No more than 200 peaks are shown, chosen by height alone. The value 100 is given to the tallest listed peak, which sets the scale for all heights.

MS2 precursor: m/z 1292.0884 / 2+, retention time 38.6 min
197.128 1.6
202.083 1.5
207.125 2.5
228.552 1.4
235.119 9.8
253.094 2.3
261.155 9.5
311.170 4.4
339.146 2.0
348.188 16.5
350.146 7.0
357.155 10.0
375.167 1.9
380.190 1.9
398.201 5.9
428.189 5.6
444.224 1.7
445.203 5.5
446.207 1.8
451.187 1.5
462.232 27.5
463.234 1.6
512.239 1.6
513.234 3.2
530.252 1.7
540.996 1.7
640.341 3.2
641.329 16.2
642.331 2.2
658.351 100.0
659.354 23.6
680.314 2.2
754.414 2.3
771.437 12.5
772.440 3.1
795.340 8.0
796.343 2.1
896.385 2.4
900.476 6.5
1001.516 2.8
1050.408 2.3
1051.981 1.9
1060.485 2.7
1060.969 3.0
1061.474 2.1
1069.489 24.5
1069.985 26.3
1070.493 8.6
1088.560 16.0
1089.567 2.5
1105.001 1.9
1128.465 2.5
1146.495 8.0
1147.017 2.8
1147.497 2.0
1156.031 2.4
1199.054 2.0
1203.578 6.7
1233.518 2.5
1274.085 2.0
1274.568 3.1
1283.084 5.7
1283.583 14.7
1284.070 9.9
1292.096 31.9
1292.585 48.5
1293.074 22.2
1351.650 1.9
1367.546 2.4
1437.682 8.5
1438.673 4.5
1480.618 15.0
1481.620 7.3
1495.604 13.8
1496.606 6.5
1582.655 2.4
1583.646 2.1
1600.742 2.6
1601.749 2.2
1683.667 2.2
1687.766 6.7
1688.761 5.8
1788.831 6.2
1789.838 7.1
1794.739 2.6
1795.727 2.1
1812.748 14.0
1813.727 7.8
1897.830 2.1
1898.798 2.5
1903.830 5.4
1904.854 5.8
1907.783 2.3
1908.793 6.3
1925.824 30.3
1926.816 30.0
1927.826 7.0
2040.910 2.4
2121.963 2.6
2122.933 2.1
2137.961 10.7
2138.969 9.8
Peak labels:
- 197.128: int(PV)
- 202.083: int(NS)
- 207.125: int(PH-CO)
- 235.119: int(PH)
- 253.094: int(HD)
- 261.155: y2+
- 311.170: int(PVN)
- 348.188: y3+
- 350.146: int(PHD)
- 357.155: b3-H2O+
- 375.167: b3+
- 398.201: int(PVNS)
- 428.189: b4-H2O+
- 444.224: y4-H2O+
- 445.203: y4-NH3+
- 446.207: y4-NH3+ 13C
- 462.232: y4+
- 463.234: y4+ 13C
- 640.341: y6-H2O+
- 641.329: y6-NH3+
- 642.331: y6-NH3+ 13C
- 658.351: y6+
- 659.354: y6+ 13C
- 680.314: b6+
- 754.414: y7-NH3+
- 771.437: y7+
- 772.440: y7+ 13C
- 795.340: b7+
- 796.343: b7+ 13C
- 896.385: b8+
- 900.476: y8+
- 1001.516: y9+
- 1060.485: y19-H2O++
- 1060.969: y19-NH3++
- 1061.474: y19-NH3++ 13C
- 1069.489: y19++
- 1069.985: y19++ 13C
- 1070.493: y19++ 13C2
- 1088.560: y10+
- 1089.567: y10+ 13C
- 1105.001: y20++
- 1128.465: b10-H2O+
- 1146.495: b10+
- 1147.017: y21-NH3++
- 1147.497: b10+ 13C
- 1199.054: y22++
- 1203.578: y11+
- 1233.518: b11+
- 1283.084: parent-H2O++
- 1283.583: parent-NH3++
- 1437.682: y13+
- 1438.673: y13+ 13C
- 1495.604: b13+
- 1496.606: b13+ 13C
- 1582.655: b14+
- 1583.646: b14+ 13C
- 1600.742: y14+
- 1601.749: y14+ 13C
- 1683.667: b15+
- 1687.766: y15+
- 1688.761: y15+ 13C
- 1788.831: y16+
- 1789.838: y16+ 13C
- 1794.739: b16-H2O+
- 1795.727: b16-H2O+ 13C
- 1812.748: b16+
- 1897.830: a17+
- 1903.830: y17+
- 1907.783: b17-H2O+
- 1925.824: b17+
- 1926.816: b17+ 13C
- 1927.826: b17+ 13C2
- 2040.910: y18+
- 2121.963: b19+
- 2137.961: y19+
- 2138.969: y19+ 13C
Assignment: WSTAPHDTSYSFDSTELPVNSNK (prob. 99%)
Modified residues: none
Formula: C113H163N29O41
Matched intensity: 77%
Taxon: Caulobacter vibrioides
Neutral mass: 2582.162 Da
Order not fixed by the main ion series: S2-T3, P18-V19, N22-K23

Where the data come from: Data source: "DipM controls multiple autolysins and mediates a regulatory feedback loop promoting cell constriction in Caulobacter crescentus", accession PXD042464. Taxonomy: Caulobacter vibrioides. The sample: strain: NA1000 derivative; material: cells; extract: anti-FLAG co-immunoprecipitation after formaldehyde crosslinking. Proteins were subjected to digestion with trypsin. The instrument was Q Exactive Plus, and the fragmentation method was HCD.